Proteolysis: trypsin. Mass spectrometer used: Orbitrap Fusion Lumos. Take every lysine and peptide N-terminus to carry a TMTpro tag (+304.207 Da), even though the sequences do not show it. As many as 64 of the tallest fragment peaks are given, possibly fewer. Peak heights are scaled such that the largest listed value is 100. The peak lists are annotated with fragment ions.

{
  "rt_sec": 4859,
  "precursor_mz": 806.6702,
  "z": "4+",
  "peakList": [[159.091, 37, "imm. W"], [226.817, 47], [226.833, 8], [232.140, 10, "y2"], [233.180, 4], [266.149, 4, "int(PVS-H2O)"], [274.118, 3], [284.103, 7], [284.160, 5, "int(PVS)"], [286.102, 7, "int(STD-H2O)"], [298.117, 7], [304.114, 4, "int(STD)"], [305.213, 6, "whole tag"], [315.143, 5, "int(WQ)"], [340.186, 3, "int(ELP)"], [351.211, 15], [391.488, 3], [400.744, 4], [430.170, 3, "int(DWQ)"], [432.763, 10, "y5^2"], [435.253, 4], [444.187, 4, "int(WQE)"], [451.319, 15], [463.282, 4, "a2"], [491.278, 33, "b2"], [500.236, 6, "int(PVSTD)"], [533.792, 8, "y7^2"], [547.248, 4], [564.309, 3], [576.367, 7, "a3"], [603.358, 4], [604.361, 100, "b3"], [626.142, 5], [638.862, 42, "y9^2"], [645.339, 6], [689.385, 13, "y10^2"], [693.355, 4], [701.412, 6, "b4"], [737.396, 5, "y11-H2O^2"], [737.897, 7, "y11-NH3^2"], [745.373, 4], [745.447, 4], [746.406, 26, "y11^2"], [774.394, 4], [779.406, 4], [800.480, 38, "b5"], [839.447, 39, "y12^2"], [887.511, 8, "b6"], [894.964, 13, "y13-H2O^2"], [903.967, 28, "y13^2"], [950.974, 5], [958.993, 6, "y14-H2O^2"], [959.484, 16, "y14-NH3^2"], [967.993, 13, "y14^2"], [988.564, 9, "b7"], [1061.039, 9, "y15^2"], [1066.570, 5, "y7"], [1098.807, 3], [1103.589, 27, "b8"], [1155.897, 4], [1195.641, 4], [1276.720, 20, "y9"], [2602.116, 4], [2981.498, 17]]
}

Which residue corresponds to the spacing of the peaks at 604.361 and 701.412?
Gap: 97.051 | Match: proline (P) | Residue mass: 97.053

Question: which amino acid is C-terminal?
R, arginine.

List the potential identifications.
GELPVSTDWQEWNTPISDKAEGR (0.99)

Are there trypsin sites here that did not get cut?
1, located after K19.

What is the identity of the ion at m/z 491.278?
The peak at m/z 491.278 is b2: the first 2 residues (GE), charge 1+.

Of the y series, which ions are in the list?
y2, y5, y7, y9, y10, y11, y12, y13, y14 and y15.